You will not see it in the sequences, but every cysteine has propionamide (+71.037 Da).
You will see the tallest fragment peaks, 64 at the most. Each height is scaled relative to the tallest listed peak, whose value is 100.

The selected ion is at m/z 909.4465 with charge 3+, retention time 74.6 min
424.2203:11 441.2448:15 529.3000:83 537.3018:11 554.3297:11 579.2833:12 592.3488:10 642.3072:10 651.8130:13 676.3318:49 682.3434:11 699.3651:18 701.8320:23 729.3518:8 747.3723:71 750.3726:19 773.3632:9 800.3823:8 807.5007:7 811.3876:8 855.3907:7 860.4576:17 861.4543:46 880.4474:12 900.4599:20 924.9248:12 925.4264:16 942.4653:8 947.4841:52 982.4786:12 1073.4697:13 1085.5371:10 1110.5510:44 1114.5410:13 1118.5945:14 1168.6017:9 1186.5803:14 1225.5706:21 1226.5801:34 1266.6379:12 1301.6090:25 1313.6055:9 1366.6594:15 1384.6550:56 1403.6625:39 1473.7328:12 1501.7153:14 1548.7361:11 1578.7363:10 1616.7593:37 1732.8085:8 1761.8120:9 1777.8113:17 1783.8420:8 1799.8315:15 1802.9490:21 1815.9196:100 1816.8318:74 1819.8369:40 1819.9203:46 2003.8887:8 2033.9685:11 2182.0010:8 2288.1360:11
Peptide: ASQSQLFHSVTDTVDYSLAM[Oxidation]PGEVK
Match probability: 0.90
PTMs: oxidation on M20
Elemental formula: C118H184N30O42S
Calculated mass: 2725.2905 Da
Precursor error: +10.0 ppm
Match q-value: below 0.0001
From protein: Brefeldin A-inhibited guanine nucleotide-exchange protein 3 (ARFGEF3, Q5TH69)
Protein's organism: Homo sapiens
Precursor neutral mass: 2725.318 Da
Peaks accounted for: y_5 (529.3000) | y_7 (747.3723) | b_13-H2O (1384.6550) | y_9 (947.4841) | y_6 (676.3318) | y_10 (1110.5510) | b_15 (1616.7593) | b_12 (1301.6090) | b_13 2+ (701.8320) | y_11 (1225.5706) | y_8 (860.4576) | b_17-NH3 2+ (925.4264) | b_14 (1501.7153) | b_11 (1186.5803) | a_14 (1473.7328) | b_17-H2O 2+ (924.9248) | b_19-NH3 (2033.9685) | b_10 (1085.5371) | b_12-H2O 2+ (642.3072) | b_16-H2O (1761.8120) | b_15-NH3 2+ (800.3823) | y_7-H2O (729.3518)

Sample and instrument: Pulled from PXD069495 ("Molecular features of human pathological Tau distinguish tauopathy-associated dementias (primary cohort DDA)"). The biological material was derived from Homo sapiens. Conditions of this sample: material: cerebral cortex; clinical group: chronic traumatic encephalopathy; extract: sarkosyl-insoluble fraction. Protease for the digest: trypsin. Spectrometer: timsTOF Pro.